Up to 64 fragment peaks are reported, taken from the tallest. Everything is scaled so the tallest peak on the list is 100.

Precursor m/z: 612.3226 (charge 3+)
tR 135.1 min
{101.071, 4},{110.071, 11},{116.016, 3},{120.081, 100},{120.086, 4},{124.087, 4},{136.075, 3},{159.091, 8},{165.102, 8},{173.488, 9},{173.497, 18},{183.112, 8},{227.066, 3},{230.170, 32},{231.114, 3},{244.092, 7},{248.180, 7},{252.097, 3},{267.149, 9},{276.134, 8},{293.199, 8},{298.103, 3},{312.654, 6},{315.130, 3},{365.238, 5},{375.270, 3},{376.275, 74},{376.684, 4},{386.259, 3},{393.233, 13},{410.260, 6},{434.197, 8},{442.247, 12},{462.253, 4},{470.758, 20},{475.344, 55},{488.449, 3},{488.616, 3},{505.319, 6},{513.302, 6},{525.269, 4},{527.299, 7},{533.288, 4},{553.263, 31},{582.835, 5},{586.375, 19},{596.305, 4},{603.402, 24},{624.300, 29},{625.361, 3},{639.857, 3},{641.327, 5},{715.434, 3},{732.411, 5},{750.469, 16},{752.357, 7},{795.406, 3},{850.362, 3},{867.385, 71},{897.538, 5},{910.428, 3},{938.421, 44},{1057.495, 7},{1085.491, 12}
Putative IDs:
1. (tmt)-YC(cam)AQDAFFQVK(tmt)	near certain, 99%
Monoisotopic mass: 1833.9489 Da | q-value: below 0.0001
What each peak is:
mz,ion
101.07,Q immonium
120.08,F immonium
136.08,Y immonium
230.17,intact tag
244.09,internal QD
276.13,internal FQ
315.13,internal AQD
365.24,a1
376.28,y1
393.23,b1
475.34,y2
525.27,a2
553.26,b2
586.38,y3-17
596.31,a3
603.40,y3
624.30,b3
750.47,y4
752.36,b4
850.36,b5-17
867.39,b5
897.54,y5
910.43,a6
938.42,b6
1057.50,a7
1085.49,b7

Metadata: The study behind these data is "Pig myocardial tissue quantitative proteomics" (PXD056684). Species sampled: Sus scrofa domesticus. The study asks how low cumulative doses of doxorubicin affect the myocardium of pigs with pre-existing left ventricular pressure overload from aortic banding. Sixteen pigs were split into control, doxorubicin, banding and banding plus doxorubicin groups, and the heart tissue was analysed by TMT10plex quantitative proteomics, with groups mixed within each multiplex run. Myocardial proteins were digested with trypsin on 30K filters and labelled with TMT10plex. Peptides were separated on a 50 cm C18 nano-column with a 300 min gradient and analysed on an Orbitrap Fusion by DDA with HCD fragmentation. Recorded for this sample: strain: Large White; material: myocardial tissue. Enzymatic digestion was performed using trypsin. Spectra were recorded on Orbitrap Fusion using HCD fragmentation.